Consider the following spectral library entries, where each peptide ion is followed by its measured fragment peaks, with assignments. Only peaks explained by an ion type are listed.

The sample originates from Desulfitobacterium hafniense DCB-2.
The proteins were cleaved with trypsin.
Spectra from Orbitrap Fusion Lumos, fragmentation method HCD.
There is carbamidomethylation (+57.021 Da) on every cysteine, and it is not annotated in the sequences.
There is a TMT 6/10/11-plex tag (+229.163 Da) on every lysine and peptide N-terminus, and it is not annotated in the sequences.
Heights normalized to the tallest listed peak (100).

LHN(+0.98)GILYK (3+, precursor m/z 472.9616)
539.343 | 100 [y2]
376.278 | 61 [y1]
480.316 | 46 [b2]
652.365 | 45 [b4]
652.427 | 41 [y3]
326.687 | 37 [b4++]
343.257 | 37 [b1]
230.171 | 33 [intact tag]
240.662 | 18 [b2++]
595.344 | 17 [b3]
136.076 | 14 [imm. Y]
315.261 | 13 [a1]
110.072 | 13 [imm. H]
737.455 | 12 [a5]
298.176 | 11 [b3++]
452.321 | 10 [a2]
624.370 | 9 [a4]
765.450 | 9 [b5]
383.229 | 6 [b5++]
747.439 | 6 [b5-H2O]
822.533 | 5 [y5]
310.116 | 4 [int(HN(+0.98)G)]
765.511 | 2 [y4]
878.534 | 2 [b6]
359.251 | 1 [y1-NH3]
253.095 | 1 [int(HN(+0.98))]
286.141 | 1 [int(N(+0.98)GI)]
937.561 | 1 [y6]
Confidence: 0.99

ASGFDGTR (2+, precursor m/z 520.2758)
333.190 | 100 [y3]
707.360 | 64 [b5]
175.120 | 42 [y1]
230.172 | 32 [intact tag]
158.093 | 21 [y1-NH3]
445.264 | 20 [b3]
764.381 | 18 [b6]
592.333 | 17 [b4]
301.209 | 14 [b1]
739.340 | 14 [y7]
273.214 | 12 [a1]
564.338 | 11 [a4]
120.082 | 10 [imm. F]
259.142 | 8 [y2-NH3]
388.242 | 8 [b2]
316.163 | 8 [y3-NH3]
837.436 | 6 [a7]
431.191 | 5 [y4-NH3]
315.179 | 4 [y3-H2O]
112.088 | 4 [imm. R-NH3]
652.307 | 3 [y6]
276.168 | 3 [y2]
865.433 | 3 [b7]
407.159 | 3 [int(SGFD)]
159.077 | 3 [int(GT)]
511.270 | 3 [p-H2O++]
263.104 | 2 [int(FD)]
448.218 | 2 [y4]
847.422 | 2 [b7-H2O]
360.247 | 2 [a2]
595.286 | 2 [y5]
Confidence: 0.99